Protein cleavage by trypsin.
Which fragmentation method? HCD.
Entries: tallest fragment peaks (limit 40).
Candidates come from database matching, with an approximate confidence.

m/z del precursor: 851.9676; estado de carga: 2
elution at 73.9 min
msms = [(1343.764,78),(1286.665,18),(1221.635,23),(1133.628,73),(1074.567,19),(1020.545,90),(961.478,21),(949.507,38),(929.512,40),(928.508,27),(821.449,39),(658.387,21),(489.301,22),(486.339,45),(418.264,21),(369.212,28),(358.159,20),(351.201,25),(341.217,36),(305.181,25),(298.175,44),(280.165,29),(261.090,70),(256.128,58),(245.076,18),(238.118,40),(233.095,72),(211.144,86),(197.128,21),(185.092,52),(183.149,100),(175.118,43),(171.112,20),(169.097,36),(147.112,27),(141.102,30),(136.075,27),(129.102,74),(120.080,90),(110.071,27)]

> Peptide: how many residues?
Its length is 15 residues.

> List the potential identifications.
EMVPIIAQYGDVLVR [90%]

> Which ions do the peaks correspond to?
  136.075 immonium Y
  175.118 y1
  233.095 a2
  261.090 b2
  486.339 y4
  658.387 y6
  821.449 y7
  949.507 y8
  1020.545 y9
  1133.628 y10
  1343.764 y12
Probably co-isolated: APSIIFIDELDAIGTK [z=2] - y1 147.112, b2 169.097, b3 256.128, y3 305.181, b4 369.212, y4 418.264, y5 489.301, y9 961.478, y10 1074.567, y11 1221.635